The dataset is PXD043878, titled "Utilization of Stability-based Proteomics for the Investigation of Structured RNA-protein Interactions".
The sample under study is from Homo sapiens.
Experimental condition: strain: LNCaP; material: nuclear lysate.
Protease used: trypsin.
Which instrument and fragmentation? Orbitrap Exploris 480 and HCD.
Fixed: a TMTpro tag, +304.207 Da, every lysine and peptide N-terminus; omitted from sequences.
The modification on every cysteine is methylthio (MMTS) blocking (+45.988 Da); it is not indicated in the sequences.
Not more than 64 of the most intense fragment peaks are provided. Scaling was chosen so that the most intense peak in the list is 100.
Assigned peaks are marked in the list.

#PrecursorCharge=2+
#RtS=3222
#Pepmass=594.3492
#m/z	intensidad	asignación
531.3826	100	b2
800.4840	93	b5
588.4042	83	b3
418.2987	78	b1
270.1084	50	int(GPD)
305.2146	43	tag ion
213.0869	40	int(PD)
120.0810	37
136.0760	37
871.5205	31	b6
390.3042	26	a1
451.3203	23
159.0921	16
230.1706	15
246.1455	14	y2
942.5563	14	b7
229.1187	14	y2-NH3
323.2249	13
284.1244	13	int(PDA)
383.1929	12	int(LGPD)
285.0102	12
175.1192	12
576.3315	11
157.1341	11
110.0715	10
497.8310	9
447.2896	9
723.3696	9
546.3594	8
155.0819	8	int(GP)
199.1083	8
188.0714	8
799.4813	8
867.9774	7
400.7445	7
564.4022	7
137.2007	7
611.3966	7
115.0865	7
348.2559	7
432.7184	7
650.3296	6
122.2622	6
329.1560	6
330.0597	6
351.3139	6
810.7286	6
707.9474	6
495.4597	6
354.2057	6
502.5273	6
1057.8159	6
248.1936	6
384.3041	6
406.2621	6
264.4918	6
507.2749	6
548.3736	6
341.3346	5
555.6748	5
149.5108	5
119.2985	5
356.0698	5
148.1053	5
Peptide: LLGPDAAIN, 99%
Molecular formula: C47[13C]7H91N11[15N]2O16 | Monoisotopic mass: 1186.6882 Da | Error: -3.7 ppm | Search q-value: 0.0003 | Stretches of unproven order: P4-D5, I8-N9